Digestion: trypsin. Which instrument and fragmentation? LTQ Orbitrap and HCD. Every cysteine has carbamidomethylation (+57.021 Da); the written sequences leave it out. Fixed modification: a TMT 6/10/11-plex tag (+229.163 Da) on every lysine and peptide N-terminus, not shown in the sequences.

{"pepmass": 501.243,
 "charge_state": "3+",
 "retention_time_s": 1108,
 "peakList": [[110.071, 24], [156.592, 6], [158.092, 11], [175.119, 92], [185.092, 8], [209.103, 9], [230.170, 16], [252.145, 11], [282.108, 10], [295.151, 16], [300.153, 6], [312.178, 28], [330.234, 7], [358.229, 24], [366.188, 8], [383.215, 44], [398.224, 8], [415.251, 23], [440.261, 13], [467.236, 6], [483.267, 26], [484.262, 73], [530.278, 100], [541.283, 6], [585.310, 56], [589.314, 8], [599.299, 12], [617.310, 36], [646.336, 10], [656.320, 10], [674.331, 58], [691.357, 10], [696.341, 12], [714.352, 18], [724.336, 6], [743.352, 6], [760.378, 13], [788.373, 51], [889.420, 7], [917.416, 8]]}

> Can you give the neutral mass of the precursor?
Neutral mass: 1500.707 Da; formula: (m/z − 1.00728) × 3.

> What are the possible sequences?
QGDSGNETTAHR (prob. 99%)

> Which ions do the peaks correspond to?
- imm(H), 110.071
- y2 2+, 156.592
- y1-NH3, 158.092
- y1, 175.119
- internal-AH, 209.103
- cleaved tag, 230.170
- y2-NH3, 295.151
- y2, 312.178
- a1, 330.234
- b1, 358.229
- y3-NH3, 366.188
- y3, 383.215
- b2-NH3, 398.224
- b2, 415.251
- y4-NH3, 467.236
- y4, 484.262
- b3, 530.278
- y5, 585.310
- a4, 589.314
- b4-H2O, 599.299
- b4, 617.310
- a5, 646.336
- b5-H2O, 656.320
- b5, 674.331
- y6-H2O, 696.341
- y6, 714.352
- a6, 760.378
- b6, 788.373
- a7, 889.420
- b7, 917.416

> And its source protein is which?
CKLF-like MARVEL transmembrane domain-containing protein 3 (Cmtm3, Q99LJ5, Mus musculus), residues 160 to 171.

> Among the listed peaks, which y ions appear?
y1, y2, y3, y4, y5 and y6.